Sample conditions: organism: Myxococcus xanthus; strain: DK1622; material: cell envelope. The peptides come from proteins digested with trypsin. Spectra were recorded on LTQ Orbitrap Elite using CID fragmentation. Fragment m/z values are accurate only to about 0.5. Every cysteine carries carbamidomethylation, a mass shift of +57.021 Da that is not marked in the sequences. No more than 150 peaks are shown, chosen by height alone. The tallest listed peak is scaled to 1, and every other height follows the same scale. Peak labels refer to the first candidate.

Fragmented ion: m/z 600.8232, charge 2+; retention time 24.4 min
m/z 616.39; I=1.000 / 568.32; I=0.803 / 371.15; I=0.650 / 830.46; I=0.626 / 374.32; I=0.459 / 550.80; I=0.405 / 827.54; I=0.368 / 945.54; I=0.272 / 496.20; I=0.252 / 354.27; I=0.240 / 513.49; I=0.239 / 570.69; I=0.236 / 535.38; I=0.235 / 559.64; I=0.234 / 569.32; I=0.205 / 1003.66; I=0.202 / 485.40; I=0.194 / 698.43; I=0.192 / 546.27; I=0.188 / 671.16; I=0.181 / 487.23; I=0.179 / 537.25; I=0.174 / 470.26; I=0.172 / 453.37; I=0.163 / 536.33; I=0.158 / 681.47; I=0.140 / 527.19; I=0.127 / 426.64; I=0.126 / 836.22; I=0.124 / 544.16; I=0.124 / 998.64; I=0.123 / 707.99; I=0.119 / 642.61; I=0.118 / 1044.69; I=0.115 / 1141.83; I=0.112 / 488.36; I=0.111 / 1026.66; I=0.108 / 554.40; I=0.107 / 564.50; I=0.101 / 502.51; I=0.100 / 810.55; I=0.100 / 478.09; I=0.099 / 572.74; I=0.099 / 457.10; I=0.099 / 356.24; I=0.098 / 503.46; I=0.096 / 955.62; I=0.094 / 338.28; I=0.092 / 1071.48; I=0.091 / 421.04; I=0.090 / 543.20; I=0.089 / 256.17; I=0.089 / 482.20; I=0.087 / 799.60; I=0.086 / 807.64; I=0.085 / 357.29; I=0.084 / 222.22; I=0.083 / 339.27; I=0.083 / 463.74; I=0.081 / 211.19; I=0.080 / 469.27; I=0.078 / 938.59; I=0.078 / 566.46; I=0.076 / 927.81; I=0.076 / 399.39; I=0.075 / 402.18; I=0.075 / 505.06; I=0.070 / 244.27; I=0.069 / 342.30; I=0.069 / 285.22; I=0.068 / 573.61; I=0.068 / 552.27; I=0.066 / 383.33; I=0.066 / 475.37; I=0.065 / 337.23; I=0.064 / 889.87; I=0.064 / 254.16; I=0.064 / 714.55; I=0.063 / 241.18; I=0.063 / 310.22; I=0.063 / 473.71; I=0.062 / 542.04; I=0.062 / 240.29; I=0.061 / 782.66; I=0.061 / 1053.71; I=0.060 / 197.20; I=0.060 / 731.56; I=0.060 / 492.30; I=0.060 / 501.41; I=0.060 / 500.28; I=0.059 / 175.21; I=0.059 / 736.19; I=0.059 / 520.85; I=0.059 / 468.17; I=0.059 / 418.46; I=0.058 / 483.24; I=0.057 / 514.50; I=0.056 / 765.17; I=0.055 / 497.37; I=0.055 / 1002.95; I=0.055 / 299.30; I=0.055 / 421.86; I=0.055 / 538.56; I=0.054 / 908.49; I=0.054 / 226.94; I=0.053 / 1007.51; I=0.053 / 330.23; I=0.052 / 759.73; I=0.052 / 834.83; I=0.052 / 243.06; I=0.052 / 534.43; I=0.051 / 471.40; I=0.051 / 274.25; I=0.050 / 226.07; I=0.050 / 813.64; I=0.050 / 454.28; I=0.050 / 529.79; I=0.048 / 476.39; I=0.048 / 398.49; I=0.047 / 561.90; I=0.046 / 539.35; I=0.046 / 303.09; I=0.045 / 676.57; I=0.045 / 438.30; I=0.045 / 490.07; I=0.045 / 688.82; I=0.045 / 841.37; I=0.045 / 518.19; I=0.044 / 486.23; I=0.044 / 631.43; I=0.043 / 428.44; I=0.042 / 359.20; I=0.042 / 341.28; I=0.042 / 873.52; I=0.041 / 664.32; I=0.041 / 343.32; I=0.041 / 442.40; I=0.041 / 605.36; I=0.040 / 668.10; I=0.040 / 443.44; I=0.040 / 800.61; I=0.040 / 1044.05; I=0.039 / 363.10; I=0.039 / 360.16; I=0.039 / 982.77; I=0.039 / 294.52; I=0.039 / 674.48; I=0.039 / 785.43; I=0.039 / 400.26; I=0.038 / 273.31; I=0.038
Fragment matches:
175.21 y1 +R
374.32 y3 +QA
616.39 y5 +IE
830.46 y7 +VD
945.54 y8 +D
1044.69 y9 +V
256.17 b2 +RV
371.15 b3 +D
470.26 b4 +V
698.43 b6 +DI
827.54 b7 +E
955.62 b8 +Q
1026.66 b9 +A
356.24 y3-H2O
354.27 b3-NH3
453.37 b4-NH3
568.32 b5-NH3
681.47 b6-NH3
938.59 b8-NH3
442.40 a4
454.28 b4-NH3 iso1
471.40 b4 iso1
569.32 b5-NH3 iso1
Candidates, best first: {"RVDVDIEQAR": "firm, 99%"}
Chemical formula: C49H85N17O18; Backbone bonds with an ion: 9 of 9; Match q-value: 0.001; Observed mass: 1199.632 Da